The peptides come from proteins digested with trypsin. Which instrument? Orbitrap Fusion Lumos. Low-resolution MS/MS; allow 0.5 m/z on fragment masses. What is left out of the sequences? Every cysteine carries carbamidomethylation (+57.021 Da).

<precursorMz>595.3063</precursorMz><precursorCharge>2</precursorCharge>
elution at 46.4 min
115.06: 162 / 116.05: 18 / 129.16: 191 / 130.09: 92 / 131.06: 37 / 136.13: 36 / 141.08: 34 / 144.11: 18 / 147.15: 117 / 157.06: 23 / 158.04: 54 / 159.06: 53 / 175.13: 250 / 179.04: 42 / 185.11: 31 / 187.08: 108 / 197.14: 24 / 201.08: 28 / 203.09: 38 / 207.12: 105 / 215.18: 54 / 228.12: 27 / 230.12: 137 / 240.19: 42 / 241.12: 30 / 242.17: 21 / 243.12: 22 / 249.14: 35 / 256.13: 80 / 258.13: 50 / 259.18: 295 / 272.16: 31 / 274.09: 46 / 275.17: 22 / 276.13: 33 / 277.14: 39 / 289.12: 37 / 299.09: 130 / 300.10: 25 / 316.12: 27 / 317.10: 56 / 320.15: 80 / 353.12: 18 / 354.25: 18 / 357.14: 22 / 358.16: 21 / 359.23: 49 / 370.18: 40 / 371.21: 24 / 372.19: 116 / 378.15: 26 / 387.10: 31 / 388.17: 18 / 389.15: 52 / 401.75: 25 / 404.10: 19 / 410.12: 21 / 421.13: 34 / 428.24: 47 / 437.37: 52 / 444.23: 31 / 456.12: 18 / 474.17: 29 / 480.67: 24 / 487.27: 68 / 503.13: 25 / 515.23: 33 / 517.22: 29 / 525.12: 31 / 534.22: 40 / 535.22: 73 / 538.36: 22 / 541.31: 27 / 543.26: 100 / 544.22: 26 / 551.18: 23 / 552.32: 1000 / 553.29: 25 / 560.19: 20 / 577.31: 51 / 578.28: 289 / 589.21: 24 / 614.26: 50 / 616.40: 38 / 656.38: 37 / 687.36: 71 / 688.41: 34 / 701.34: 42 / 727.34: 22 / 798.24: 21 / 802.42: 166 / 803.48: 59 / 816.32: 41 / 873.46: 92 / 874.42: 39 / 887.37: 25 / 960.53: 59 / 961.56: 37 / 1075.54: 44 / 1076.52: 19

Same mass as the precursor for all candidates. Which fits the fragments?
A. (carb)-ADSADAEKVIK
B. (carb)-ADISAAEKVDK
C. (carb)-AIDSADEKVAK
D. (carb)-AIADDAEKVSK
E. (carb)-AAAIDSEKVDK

(carb)-ADSADAEKVIK, candidate A. The b and y ions that match come to 18 for A, 8 for B, 9 for C, 7 for D and 8 for E.

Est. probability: 0.85
Peak annotations:
b(1)+: 115.06
y(1)-H2O+: 129.16
y(1)+: 147.15
b(2)+: 230.12
y(2)-NH3+: 243.12
a(3)+: 289.12
b(3)-H2O+: 299.09
b(3)+: 317.10
y(3)+: 359.23
b(4)-H2O+: 370.18
y(4)+: 487.27
b(5)+: 503.13
y(5)+: 616.40
y(6)+: 687.36
y(6)+ M+1: 688.41
y(7)+: 802.42
y(7)+ M+1: 803.48
y(8)+: 873.46
y(8)+ M+1: 874.42
y(9)+: 960.53
y(9)+ M+1: 961.56
y(10)+: 1075.54
y(10)+ M+1: 1076.52